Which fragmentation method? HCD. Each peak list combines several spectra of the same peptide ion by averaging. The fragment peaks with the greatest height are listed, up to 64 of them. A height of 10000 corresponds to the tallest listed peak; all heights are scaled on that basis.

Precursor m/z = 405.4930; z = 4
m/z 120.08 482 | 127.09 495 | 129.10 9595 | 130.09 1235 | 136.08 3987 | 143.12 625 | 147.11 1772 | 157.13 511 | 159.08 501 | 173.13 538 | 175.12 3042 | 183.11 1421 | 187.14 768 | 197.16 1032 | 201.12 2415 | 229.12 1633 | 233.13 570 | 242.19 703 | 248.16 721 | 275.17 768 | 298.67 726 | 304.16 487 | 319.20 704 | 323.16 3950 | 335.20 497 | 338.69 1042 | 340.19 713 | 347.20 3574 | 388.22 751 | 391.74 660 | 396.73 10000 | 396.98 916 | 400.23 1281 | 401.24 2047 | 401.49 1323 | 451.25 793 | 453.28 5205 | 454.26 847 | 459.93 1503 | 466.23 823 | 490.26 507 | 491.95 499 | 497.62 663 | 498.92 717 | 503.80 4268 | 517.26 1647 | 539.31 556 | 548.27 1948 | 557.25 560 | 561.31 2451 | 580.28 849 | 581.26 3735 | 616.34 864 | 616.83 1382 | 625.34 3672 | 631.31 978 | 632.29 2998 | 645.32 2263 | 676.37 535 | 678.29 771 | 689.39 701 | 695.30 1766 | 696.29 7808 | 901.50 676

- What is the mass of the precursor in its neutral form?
  1617.943 Da, found by subtracting 1.00728 from the m/z and multiplying the difference by 4.

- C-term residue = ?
  Arginine, R.

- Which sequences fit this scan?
    KIKQDTIVHRPQR: 99%

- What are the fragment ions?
  y1 = 175.12, b2 = 242.19, b5-NH3²⁺ = 298.67, y5-NH3²⁺ = 338.69, y5²⁺ = 347.20, y6-NH3²⁺ = 388.22, y6²⁺ = 396.73, y3 = 400.23, precursor-NH3⁴⁺ = 401.24, precursor-NH3⁴⁺ isotope = 401.49, y7²⁺ = 453.28, y11³⁺ = 459.93, y12³⁺ = 497.62, y8²⁺ = 503.80, y4-NH3 = 539.31, y9²⁺ = 561.31, y10-H2O²⁺ = 616.34, y10-NH3²⁺ = 616.83, y10²⁺ = 625.34, y5-NH3 = 676.37, y11²⁺ = 689.39

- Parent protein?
  Ribosome rescue factor SmrB (smrB, P0A8B2), residues 24 to 36.

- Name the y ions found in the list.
  y1, y3, y5, y6, y7, y8, y9, y10, y11 and y12.

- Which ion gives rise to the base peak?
  m/z 396.73 is assigned as y6²⁺, that is, the last 6 residues (VHRPQR), charge 2+.